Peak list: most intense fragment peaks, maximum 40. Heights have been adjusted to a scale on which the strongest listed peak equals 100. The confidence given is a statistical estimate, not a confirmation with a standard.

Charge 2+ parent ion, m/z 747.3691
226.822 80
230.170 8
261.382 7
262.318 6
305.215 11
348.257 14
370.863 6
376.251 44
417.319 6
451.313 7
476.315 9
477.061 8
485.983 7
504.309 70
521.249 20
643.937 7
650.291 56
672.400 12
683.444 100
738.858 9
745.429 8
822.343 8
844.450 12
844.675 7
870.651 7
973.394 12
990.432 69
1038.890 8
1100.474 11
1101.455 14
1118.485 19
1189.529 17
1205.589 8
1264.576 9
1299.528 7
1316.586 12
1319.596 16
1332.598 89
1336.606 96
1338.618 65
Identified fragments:
305.22: tag ion
348.26: a1
376.25: b1
476.32: a2
504.31: b2
521.25: y4
650.29: y5
672.40: b4
738.86: precursor-NH3++
822.34: y7
844.45: b6
973.39: y9-NH3
990.43: y9
1100.47: y10-H2O
1101.46: y10-NH3
1118.49: y10
1205.59: b9
What it could be:
1. [TMTpro]-AQPAGN[Deamidated]ETMNR: 0.99
Modified residues: a TMTpro tag on the N-terminus and deamidation on N6; Formula: C54[13C]7H101N17[15N]2O22S; Monoisotopic mass: 1492.7265 Da; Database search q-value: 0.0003; Protein: Putative K(+)-stimulated pyrophosphate-energized sodium pump (ppa, Q6MMC1); Protein positions: 30-40; Species: Bdellovibrio bacteriovorus; Precursor neutral mass: 1492.724 Da; Order taken from the database: P3-A4, G5-N6, T8-M9, N10-R11

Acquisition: The digestion used trypsin. The peptides were measured on Orbitrap Fusion Lumos.